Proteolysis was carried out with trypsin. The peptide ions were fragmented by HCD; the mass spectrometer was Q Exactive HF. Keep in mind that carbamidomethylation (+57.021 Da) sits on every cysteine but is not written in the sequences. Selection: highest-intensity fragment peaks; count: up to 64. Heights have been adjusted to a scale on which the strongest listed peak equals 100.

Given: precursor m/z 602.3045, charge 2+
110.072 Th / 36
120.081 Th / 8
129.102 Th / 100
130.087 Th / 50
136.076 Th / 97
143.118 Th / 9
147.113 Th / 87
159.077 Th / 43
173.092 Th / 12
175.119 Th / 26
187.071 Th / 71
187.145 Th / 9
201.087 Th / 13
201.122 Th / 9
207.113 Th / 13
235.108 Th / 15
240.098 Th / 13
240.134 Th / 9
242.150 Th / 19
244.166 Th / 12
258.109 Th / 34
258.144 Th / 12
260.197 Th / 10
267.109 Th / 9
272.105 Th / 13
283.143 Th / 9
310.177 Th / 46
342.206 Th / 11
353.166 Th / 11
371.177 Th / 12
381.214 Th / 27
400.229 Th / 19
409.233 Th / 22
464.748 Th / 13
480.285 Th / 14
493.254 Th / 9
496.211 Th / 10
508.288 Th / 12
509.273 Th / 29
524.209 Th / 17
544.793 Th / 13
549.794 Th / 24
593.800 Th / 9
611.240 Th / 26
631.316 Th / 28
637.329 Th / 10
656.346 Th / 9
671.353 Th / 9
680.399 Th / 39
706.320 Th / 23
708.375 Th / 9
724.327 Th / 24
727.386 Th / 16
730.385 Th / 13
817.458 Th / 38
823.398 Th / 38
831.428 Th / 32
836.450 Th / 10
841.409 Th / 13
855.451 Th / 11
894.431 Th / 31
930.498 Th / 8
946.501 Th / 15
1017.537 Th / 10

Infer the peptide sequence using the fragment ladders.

Precursor neutral mass is 1202.594 Da (m/z 602.3045, charge state 2+).

With water plus a proton (19.018) as the starting point, the y ladder from the C-terminus reads:
y1 147.113: +128.095 = K
y2 310.177: +163.064 = Y
y3 381.214: +71.037 = A
y4 480.285: +99.071 = V
y6 680.399: +200.114 = a gap (could be L/I + S, or T + V, in either order)
y7 817.458: +137.059 = H
y8 946.501: +129.043 = E
y9 1017.537: +71.036 = A
Difference between MH+ and the last y ion: 186.06 = a gap (could be W, or A + D, or E + G, in either order)

b-ion ladder, read starting at the N-terminus, from a single proton (1.007):
b? 187.071: +186.064 = a gap (could be W, or A + D, or E + G, in either order)
b? 258.109: +71.038 = A
b? 524.209: +266.100 = a gap (could be E + H, in either order)
b? 611.240: +87.031 = S
b? 724.327: +113.087 = L/I
b? 823.398: +99.071 = V
b? 894.431: +71.033 = A
Going from the last b ion to the whole peptide (MH+ minus water): 291.16 = a gap (could be K + Y, in either order)

Result: <gap 186.064>AEHSLVAYK, incomplete where a mass is shown. Mass does not tell L from I, so L stands for either.

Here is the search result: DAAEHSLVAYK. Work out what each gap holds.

The gap of 186.064 is DA, calculated 186.064.
The whole peptide comes to 1202.593 Da, against 1202.594 measured.

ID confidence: confident, 99%
Fragment matches:
- 110.072: immonium H
- 129.102: y1-H2O
- 130.087: y1-NH3
- 136.076: immonium Y
- 147.113: y1
- 159.077: a2
- 173.092: internal AE-CO
- 187.071: b2
- 201.087: internal AE
- 201.122: internal SL
- 207.113: internal AY-CO
- 235.108: internal AY
- 240.098: b3-H2O
- 258.109: b3
- 267.109: internal EH
- 310.177: y2
- 381.214: y3
- 400.229: y7-H2O++
- 409.233: y7++
- 464.748: y8-H2O++
- 480.285: y4
- 509.273: y9++
- 524.209: b5
- 544.793: y10++
- 611.240: b6
- 680.399: y6
- 706.320: b7-H2O
- 724.327: b7
- 817.458: y7
- 823.398: b8
- 894.431: b9
- 946.501: y8
- 1017.537: y9